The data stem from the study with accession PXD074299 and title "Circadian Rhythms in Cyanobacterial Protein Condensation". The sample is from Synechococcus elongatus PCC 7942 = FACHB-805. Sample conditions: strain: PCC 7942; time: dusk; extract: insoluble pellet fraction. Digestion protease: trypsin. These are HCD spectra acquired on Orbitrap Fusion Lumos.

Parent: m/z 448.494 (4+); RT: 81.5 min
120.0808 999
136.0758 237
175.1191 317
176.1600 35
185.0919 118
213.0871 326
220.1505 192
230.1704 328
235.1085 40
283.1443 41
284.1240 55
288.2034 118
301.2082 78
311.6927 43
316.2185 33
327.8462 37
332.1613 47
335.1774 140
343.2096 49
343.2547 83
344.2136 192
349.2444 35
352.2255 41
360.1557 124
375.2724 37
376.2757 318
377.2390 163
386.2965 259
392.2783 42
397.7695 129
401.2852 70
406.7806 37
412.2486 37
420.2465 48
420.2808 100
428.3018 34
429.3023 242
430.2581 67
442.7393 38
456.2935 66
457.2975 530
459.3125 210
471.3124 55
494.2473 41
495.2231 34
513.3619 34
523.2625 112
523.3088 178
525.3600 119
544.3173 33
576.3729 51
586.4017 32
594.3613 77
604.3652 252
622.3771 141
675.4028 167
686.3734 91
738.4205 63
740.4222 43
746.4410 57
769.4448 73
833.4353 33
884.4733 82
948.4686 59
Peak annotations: 376.28 = y1 +K[TMT6plex]; 523.31 = y2 +M[Oxidation]; 686.37 = y3 +Y; 833.44 = y4 +F; 948.47 = y5 +D; 523.26 = y6++ +P; 344.21 = b2 +[TMT6plex]-GG; 457.30 = b3 +L; 604.37 = b4 +F; 675.40 = b5 +A; 746.44 = b6 +A; 459.31 = y2-CH4SO; 622.38 = y3-CH4SO; 335.18 = y3-NH3++; 769.44 = y4-CH4SO; 884.47 = y5-CH4SO; 316.22 = a2; 429.30 = a3; 576.37 = a4; 185.09 = internal PD-CO; 213.09 = internal PD; 284.12 = internal APD; 360.16 = internal PDF; 120.08 = imm F; 136.08 = imm Y; 230.17 = whole tag
Candidate peptides:
1) [TMT6plex]-GGLFAAPDFYM[Oxidation]K[TMT6plex]: 99%
Modifications: a TMT 6/10/11-plex tag on the N-terminus, oxidation on M11 and a TMT 6/10/11-plex tag on K12
Molecular formula: C79[13C]8H129N15[15N]2O21S
Monoisotopic mass: 1789.9479 Da
Share of listed intensity explained: 65%
Protein match: D-fructose 1,6-bisphosphatase class 2/sedoheptulose 1,7-bisphosphatase (Synpcc7942_0505, Q31QY2)
Species: Synechococcus elongatus
Precursor neutral mass: 1789.947 Da
Order not fixed by the main ion series: G1-G2